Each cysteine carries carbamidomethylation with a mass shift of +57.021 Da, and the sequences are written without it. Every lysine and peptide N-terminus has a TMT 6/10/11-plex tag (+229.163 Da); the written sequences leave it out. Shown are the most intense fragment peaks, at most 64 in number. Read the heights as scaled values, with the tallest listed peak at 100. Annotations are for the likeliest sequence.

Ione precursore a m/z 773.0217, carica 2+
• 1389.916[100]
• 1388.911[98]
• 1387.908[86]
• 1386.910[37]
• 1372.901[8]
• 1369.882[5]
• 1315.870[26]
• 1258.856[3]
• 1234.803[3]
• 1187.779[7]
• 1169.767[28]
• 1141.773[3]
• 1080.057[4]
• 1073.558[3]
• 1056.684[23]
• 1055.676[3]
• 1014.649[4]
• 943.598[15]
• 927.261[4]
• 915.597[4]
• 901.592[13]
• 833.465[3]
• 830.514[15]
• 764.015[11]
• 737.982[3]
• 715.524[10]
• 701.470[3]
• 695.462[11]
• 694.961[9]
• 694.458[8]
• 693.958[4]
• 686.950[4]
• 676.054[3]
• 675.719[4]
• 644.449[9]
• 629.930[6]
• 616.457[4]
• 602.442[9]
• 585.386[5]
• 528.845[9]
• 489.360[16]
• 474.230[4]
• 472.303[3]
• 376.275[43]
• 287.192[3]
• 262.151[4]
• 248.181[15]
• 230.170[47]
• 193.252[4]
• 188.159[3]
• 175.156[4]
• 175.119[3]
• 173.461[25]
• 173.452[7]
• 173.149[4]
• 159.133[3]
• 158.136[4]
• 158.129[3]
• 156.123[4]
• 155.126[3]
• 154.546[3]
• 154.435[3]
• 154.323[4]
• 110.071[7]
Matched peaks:
tag ion: 230.170
b1: 287.192
y1: 376.275
b5++: 472.303
y2: 489.360
b6++: 528.845
b7++: 585.386
y3: 602.442
a2: 616.457
y7++: 629.930
b2: 644.449
b3: 701.470
y4: 715.524
prec-H2O++: 764.015
b4: 830.514
y6: 901.592
a5: 915.597
b5: 943.598
b6: 1056.684
a7: 1141.773
b7: 1169.767
y7: 1258.856
Top candidate: GKGELLLK - near certain
Modified residues: only the fixed ones
Formula: C63[13C]12H132N13[15N]3O17
Monoisotopic mass: 1544.0270 Da
Precursor mass error: +1.2 ppm
Matched intensity: 34%
Backbone bonds with an ion: 7 of 7
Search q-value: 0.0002
Protein match: Dynein axonemal heavy chain 8 (DNAH8, Q96JB1)
Protein positions: 1433-1440
Organism: Homo sapiens
Neutral mass: 1544.029 Da
Stretches of unproven order: none

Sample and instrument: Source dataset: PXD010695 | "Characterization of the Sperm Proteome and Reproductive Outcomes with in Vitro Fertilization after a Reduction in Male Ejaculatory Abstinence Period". Species sampled: Homo sapiens. Cleaved with trypsin. Data were collected with HCD fragmentation on Orbitrap Fusion.